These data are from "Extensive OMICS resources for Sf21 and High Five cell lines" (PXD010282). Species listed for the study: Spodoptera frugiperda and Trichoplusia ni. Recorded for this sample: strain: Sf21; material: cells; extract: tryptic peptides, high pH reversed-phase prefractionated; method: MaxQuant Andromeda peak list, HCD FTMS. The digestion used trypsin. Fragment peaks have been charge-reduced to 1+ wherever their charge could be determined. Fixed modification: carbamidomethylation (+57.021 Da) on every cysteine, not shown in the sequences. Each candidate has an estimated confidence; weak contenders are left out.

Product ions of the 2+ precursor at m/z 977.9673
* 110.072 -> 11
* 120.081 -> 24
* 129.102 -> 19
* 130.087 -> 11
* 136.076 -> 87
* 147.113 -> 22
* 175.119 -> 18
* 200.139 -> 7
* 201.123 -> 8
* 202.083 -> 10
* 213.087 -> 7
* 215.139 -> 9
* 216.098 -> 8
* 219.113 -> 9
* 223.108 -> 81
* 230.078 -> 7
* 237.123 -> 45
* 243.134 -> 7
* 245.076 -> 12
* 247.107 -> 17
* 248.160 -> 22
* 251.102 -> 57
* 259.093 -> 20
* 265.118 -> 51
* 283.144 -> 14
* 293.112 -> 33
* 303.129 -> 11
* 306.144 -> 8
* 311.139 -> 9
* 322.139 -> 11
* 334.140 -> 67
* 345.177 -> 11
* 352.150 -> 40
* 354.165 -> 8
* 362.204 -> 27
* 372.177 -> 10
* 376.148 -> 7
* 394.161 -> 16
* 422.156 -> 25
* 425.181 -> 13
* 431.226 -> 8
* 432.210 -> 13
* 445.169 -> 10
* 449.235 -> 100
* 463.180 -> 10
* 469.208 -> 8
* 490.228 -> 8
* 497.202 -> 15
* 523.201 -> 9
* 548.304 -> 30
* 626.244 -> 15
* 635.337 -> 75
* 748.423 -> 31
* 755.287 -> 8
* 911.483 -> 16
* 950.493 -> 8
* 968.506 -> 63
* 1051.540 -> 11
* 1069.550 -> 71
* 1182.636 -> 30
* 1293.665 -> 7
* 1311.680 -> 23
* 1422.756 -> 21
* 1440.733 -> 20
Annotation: {"y1-H2O": 129.102, "y1-NH3": 130.087, "immonium Y": 136.076, "y1": 147.113, "int(IS)": 201.123, "int(SN)": 202.083, "int(LT)": 215.139, "int(NT)": 216.098, "a2": 223.108, "int(YT-CO)": 237.123, "int(EL)": 243.134, "int(YT-H2O)": 247.107, "y2": 248.160, "b2": 251.102, "int(EE)": 259.093, "int(YT)": 265.118, "int(YE)": 293.112, "int(SNT)": 303.129, "int(TGY)": 322.139, "b3-H2O": 334.140, "y3-NH3": 345.177, "b3": 352.150, "int(EEL-H2O)": 354.165, "y3": 362.204, "int(EEL)": 372.177, "int(TYE-H2O)": 376.148, "int(TYE)": 394.161, "int(YEE)": 422.156, "y4-H2O": 431.226, "y4-NH3": 432.210, "y4": 449.235, "b4-H2O": 497.202, "int(TYEE)": 523.201, "y5": 548.304, "b5-H2O": 626.244, "y6": 635.337, "y7": 748.423, "b6-H2O": 755.287, "y8": 911.483, "y9-H2O": 950.493, "y9": 968.506, "y10-H2O": 1051.540, "y10": 1069.550, "y11": 1182.636, "y12-H2O": 1293.665, "y12": 1311.680, "y13": 1440.733}
Potential peptides:
  SYTYEELTGYISVSNTK	near certain
Modifications: none
Molecular formula: C87H131N19O32
Theoretical neutral mass: 1953.9208 Da
Bond coverage: 15 of 16
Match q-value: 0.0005
Observed mass: 1953.920 Da
Termini: one end was not made by the enzyme
Order not shown by the fragments: S1-Y2